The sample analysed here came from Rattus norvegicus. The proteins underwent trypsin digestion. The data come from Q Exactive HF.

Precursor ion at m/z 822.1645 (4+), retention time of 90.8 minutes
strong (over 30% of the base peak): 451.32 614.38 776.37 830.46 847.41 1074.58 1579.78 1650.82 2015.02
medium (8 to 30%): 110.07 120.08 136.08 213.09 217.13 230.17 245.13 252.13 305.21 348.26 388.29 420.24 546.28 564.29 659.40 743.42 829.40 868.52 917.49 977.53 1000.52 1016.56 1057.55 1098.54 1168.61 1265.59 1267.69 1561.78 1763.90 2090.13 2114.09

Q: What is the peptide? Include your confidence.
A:
#1 [TMTpro]-DGSPDAPAT[Phospho]PEK[TMTpro]EEVPFSEYK[TMTpro] (99%)

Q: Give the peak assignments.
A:
120.08 → Imm-F
136.08 → Imm-Y
213.09 → int PD
217.13 → int PF-28
245.13 → int PF
305.21 → cleaved tag
420.24 → b1
451.32 → y1
546.28 → b3-18
564.29 → b3
614.38 → y2
659.40 → int PEK[TMTpro]
743.42 → y3
776.37 → b5
829.40 → b6-18
830.46 → y4
847.41 → b6
917.49 → int PEK[TMTpro]EE
977.53 → y5
1016.56 → int PEK[TMTpro]EEV
1057.55 → y6-17
1074.58 → y6
1098.54 → b9-98
2015.02 → b14-98
2090.13 → y12
2114.09 → b15-98

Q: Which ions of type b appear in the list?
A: b1, b3, b5 and b6.

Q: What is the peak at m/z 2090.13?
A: m/z 2090.13 corresponds to y12, i.e. the last 12 residues (PEKEEVPFSEYK), charge 1+.

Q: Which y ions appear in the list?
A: y1, y2, y3, y4, y5, y6 and y12.